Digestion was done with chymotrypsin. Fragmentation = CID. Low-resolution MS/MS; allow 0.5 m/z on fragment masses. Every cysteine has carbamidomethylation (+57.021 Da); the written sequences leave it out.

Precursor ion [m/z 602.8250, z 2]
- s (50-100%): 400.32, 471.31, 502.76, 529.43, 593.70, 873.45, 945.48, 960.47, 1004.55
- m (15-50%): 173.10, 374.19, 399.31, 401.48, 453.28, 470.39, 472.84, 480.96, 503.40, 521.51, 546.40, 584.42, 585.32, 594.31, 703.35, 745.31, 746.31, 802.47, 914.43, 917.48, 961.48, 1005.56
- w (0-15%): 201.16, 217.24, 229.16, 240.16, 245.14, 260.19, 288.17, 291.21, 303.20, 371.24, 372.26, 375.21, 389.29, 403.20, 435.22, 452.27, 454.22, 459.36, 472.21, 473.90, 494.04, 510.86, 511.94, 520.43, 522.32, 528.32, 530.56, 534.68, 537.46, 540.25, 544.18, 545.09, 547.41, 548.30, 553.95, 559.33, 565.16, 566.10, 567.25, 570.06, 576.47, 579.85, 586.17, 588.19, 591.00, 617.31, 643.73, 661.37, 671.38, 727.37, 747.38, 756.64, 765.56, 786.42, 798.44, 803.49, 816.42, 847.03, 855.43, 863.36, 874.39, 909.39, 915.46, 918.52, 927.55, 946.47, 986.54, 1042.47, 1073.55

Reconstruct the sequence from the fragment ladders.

The precursor's neutral mass is 1203.635 Da, given m/z 602.8250 and charge 2+.

The y series goes from the C-terminus, and its starting value is water plus a proton (19.018):
y? 389.29: +370.27 = residues not identified by this step
y? 617.31: +228.02 = possibly D + L/I, or E + V, or M + P, or N + N (order not shown)
y? 802.47: +185.16 = possibly A + N, or G + K/Q (order not shown)
y? 917.48: +115.01 = D
y? 1004.55: +87.07 = S
Delta mass, final y ion to intact peptide (MH+): 200.09 = possibly A + E, or L/I + S, or T + V (order not shown)

From a start of one proton (1.007), the b ions read from the N-terminal end:
b2 201.16: +200.15 = possibly A + E, or L/I + S, or T + V (order not shown)
b3 288.17: +87.01 = S
b4 403.20: +115.03 = D
b? 703.35: +300.15 = possibly H + Y, or N + W (order not shown)
b? 816.42: +113.07 = L/I
b? 945.48: +129.06 = E
b? 1073.55: +128.07 = K/Q
What remains between the final b ion and the whole peptide (MH+, less water)? 113.08 = L/I

Between the cleavages of b 703.35 and y 617.31, by the precursor mass: 115.01 = D

From these steps alone: <200.15>SD<185.16>DLE(K/Q)L. L stands for leucine or isoleucine, which have the same mass.

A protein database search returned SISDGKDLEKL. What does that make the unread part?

- SI: calculated 200.116, observed 200.15
- GK: calculated 185.116, observed 185.16
Total: 1203.635 Da calculated, 1203.635 Da from the precursor.

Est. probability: 0.99
Fragment annotation: 502.76 -> y9++, 1004.55 -> y9, 945.48 -> b9, 593.70 -> p-H2O++, 802.47 -> y7, 1005.56 -> y9 iso1, 703.35 -> b7, 173.10 -> a2, 917.48 -> y8, 260.19 -> y2 or a3, 816.42 -> b8, 946.47 -> b9 iso1, 537.46 -> b10++, 201.16 -> b2, 986.54 -> y9-H2O, 617.31 -> y5, 371.24 -> y3-H2O, 559.33 -> y10++, 727.37 -> y6-H2O, 927.55 -> b9-H2O, 803.49 -> y7 iso1, 918.52 -> y8 iso1, 403.20 -> b4, 389.29 -> y3, 798.44 -> b8-H2O, 1073.55 -> b10, 288.17 -> b3